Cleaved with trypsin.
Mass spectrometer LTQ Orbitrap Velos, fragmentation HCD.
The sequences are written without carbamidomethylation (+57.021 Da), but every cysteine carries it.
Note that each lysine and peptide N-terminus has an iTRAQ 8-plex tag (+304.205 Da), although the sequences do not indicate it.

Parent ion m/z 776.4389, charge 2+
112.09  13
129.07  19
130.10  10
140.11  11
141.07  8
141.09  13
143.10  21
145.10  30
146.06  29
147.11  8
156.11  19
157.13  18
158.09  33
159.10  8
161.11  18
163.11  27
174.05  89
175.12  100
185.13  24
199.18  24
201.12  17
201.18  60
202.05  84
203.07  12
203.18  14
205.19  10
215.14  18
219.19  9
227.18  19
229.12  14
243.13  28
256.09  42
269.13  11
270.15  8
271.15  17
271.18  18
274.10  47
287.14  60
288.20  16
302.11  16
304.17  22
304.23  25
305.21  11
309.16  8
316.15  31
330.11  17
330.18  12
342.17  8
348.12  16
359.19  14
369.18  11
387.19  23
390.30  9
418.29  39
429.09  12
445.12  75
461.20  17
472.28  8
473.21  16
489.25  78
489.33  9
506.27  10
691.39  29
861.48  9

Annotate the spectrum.
112.09 immonium R-NH3, 158.09 y1-NH3, 175.12 y1, 256.09 internal ASD-H2O, 271.18 y2-NH3, 274.10 internal ASD, 288.20 y2, 305.21 tag ion, 316.15 internal SDL, 387.19 internal ASDL, 390.30 a1, 418.29 b1, 461.20 internal LEW[Dioxidation], 489.25 y3-NH3, 489.33 b2, 506.27 y3, 691.39 b4, 861.48 y6

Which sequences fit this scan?
  LASDLLEW[Dioxidation]IR (strong)

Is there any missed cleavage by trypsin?
It has none.

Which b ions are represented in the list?
b1, b2 and b4.

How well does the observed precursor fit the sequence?
The error is +1.4 ppm relative to the theoretical m/z of 776.4378.

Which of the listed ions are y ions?
y1, y2, y3 and y6.